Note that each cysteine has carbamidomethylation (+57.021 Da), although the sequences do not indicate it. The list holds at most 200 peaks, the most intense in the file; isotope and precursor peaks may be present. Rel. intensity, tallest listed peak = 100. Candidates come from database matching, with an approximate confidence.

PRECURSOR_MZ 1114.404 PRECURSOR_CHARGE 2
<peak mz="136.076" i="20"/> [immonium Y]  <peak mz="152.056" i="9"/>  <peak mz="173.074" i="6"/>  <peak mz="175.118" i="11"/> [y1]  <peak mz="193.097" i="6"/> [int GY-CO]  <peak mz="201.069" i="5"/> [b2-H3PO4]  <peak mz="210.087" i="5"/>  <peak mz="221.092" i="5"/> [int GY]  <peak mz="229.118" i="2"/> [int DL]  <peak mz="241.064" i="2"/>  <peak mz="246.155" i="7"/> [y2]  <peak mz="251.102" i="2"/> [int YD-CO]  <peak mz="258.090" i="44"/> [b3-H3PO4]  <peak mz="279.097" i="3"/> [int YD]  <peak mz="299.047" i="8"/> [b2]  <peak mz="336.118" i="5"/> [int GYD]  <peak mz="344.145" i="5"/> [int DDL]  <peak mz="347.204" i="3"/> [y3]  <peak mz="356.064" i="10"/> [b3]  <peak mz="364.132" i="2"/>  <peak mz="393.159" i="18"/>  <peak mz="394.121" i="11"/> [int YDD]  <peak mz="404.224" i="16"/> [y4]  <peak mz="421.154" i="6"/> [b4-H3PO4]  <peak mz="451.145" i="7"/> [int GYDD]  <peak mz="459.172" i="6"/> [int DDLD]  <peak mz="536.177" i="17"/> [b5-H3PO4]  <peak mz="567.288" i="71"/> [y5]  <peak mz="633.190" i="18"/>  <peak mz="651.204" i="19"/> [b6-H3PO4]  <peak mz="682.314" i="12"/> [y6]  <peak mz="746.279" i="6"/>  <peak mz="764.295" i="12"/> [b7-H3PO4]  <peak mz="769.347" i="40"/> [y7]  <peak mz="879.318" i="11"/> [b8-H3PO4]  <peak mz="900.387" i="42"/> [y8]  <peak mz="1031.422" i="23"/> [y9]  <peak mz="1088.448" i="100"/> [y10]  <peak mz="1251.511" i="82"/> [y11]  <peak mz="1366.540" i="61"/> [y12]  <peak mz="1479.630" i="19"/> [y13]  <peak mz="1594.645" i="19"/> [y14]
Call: S[Phospho]MGYDDLDYGMMSDYGTAR (firm)
Elemental formula: C89H131N22O37PS3 | Cleavages seen: 16 of 18 | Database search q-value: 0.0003 | Protein's organism: Homo sapiens

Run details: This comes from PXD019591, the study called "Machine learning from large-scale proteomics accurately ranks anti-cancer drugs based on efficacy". The origin of the sample is Homo sapiens. Recorded for this sample: material: cancer cell line. Digestion of the proteins employed trypsin. Source instrument: Q Exactive Plus.